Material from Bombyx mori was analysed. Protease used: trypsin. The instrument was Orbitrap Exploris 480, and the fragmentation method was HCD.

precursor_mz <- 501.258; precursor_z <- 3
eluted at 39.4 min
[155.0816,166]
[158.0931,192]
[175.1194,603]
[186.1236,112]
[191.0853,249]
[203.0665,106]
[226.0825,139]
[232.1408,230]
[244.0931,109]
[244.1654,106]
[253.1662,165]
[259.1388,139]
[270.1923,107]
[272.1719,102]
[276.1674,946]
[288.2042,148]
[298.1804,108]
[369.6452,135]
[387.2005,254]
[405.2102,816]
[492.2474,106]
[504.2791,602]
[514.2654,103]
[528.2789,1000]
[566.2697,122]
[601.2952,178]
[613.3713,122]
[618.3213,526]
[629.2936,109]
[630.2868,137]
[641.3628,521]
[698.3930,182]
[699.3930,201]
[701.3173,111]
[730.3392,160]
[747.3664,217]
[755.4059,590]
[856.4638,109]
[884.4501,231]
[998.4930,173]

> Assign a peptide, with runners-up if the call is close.
IREELNENVETR, probability 99%

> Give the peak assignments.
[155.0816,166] ?
[158.0931,192] y1-NH3
[175.1194,603] y1
[186.1236,112] ?
[191.0853,249] ?
[203.0665,106] ?
[226.0825,139] int NE-H2O
[232.1408,230] ?
[244.0931,109] int NE
[244.1654,106] ?
[253.1662,165] b2-NH3
[259.1388,139] y2-NH3
[270.1923,107] b2
[272.1719,102] ?
[276.1674,946] y2
[288.2042,148] ?
[298.1804,108] ?
[369.6452,135] ?
[387.2005,254] y3-H2O
[405.2102,816] y3
[492.2474,106] ?
[504.2791,602] y4
[514.2654,103] ?
[528.2789,1000] b4
[566.2697,122] ?
[601.2952,178] y5-NH3
[613.3713,122] a5
[618.3213,526] y5
[629.2936,109] ?
[630.2868,137] ?
[641.3628,521] b5
[698.3930,182] ?
[699.3930,201] ?
[701.3173,111] ?
[730.3392,160] y6-NH3
[747.3664,217] y6
[755.4059,590] b6
[856.4638,109] ?
[884.4501,231] b7
[998.4930,173] b8

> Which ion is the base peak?
Assignment for m/z 528.2789: b4, i.e. the first 4 residues (IREE), charge 1+.

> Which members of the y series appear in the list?
y1, y2, y3, y4, y5 and y6.